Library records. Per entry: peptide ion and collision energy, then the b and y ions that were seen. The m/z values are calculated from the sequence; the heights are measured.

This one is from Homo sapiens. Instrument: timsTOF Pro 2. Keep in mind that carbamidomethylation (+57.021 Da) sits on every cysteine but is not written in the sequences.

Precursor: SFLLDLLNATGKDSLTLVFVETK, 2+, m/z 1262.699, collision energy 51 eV
248.160 78 y2
576.303 100 b5
623.340 17 y5
802.471 81 b7
1136.656 37 y10
1251.683 34 y11

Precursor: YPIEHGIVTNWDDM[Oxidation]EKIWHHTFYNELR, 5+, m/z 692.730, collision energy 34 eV
288.203 57 y2
374.207 75 b3
417.246 37 y3
455.245 19 b8²⁺
531.289 15 y4
608.797 18 y9²⁺
640.309 79 b5
694.352 15 y5
758.378 63 y11²⁺
841.420 36 y6
886.947 60 y13²⁺
908.896 78 b15²⁺
942.468 64 y7
1079.527 49 y8
1122.525 100 b18²⁺
1216.586 42 y9
1310.653 15 b11
1515.749 15 y11

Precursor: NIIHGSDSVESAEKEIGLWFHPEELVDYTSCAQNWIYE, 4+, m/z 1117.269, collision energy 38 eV
228.134 61 b2
311.124 100 y2
341.218 58 b3
424.208 43 y3
610.287 43 y4
622.331 40 b6
724.330 47 y5
737.358 27 b7
852.389 12 y6
923.458 24 b9
940.473 22 b18²⁺
1033.513 67 b19²⁺
1052.501 11 b10
1083.456 16 y8
1170.488 57 y9
1210.570 12 b12
1339.612 80 b13
1459.222 43 b26²⁺
1648.695 11 y13

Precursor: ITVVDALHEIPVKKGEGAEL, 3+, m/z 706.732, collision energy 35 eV
314.207 63 b3
489.766 62 b9²⁺
514.293 60 y10²⁺
546.308 67 b10²⁺
575.267 98 y6
635.356 43 y12²⁺
703.362 31 y7
703.886 70 y13²⁺
708.417 58 b13²⁺
760.428 53 y14²⁺
831.457 53 y8
849.483 44 b8
853.460 100 y16²⁺
902.994 44 y17²⁺
930.525 12 y9
952.528 96 y18²⁺
978.525 11 b9
994.047 39 b19²⁺
1003.052 65 y19²⁺
1027.578 24 y10
1091.609 20 b10
1406.764 43 y13

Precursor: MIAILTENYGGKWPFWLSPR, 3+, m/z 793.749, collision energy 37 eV
245.132 33 b2
272.172 25 y2
316.169 22 b3
429.253 84 b4
472.288 22 y4
544.787 100 y8²⁺
643.385 43 b6
658.367 38 y5
747.388 37 y12²⁺
772.427 11 b7
805.436 10 y6
868.931 60 y14²⁺
902.488 23 y7
919.455 25 y15²⁺
954.479 48 b16²⁺
975.997 51 y16²⁺
1032.539 21 y17²⁺
1049.534 38 b9
1068.057 20 y18²⁺
1088.568 44 y8
1216.663 33 y9
1273.684 28 y10

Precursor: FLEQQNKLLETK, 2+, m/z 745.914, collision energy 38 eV
261.160 38 b2
377.203 17 y3
390.202 19 b3
490.287 34 y4
603.371 39 y5
646.320 62 b5
731.466 41 y6
760.362 73 b6
845.509 64 y7
973.568 31 y8
1001.541 100 b8
1101.626 42 y9
1114.625 38 b9
1230.669 36 y10
1243.668 70 b10
1343.753 44 y11
1344.716 16 b11

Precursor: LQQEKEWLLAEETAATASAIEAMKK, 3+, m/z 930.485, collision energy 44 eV
242.150 47 b2
314.177 27 b5²⁺
370.208 22 b3
406.248 22 y3
471.738 58 b7²⁺
477.285 68 y4
499.251 10 b4
528.280 48 b8²⁺
584.822 61 b9²⁺
596.324 44 y12²⁺
606.328 12 y5
620.340 31 b10²⁺
627.346 10 b5
646.848 31 y13²⁺
684.862 59 b11²⁺
711.369 10 y14²⁺
719.412 28 y6
749.383 24 b12²⁺
756.389 56 b6
775.890 73 y15²⁺
790.449 57 y7
799.907 10 b13²⁺
835.425 89 b14²⁺
867.951 23 y17²⁺
870.944 11 b15²⁺
877.481 42 y8
921.468 100 b16²⁺
924.493 60 y18²⁺
942.468 10 b7
948.518 52 y9
956.986 42 b17²⁺
1017.532 21 y19²⁺
1049.566 52 y10
1055.552 26 b8
1082.054 10 y20²⁺
1120.603 52 y11
1146.101 24 y21²⁺
1168.636 27 b9
1191.640 46 y12
1239.673 10 b10
1292.688 11 y13
1621.810 46 y16
1669.843 12 b14

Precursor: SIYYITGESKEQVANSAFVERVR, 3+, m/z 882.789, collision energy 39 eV
274.187 10 y2
364.187 62 b3
403.238 46 y6²⁺
527.250 50 b4
539.294 77 y9²⁺
559.331 26 y4
640.334 22 b5
688.376 69 y12²⁺
741.382 38 b6
798.403 23 b7
816.944 22 y14²⁺
860.460 22 y15²⁺
885.931 26 b16²⁺
924.982 11 y16²⁺
953.492 100 y17²⁺
1004.016 49 y18²⁺
1060.558 21 y19²⁺
1142.090 59 y20²⁺
1142.573 38 b10
1223.622 31 y21²⁺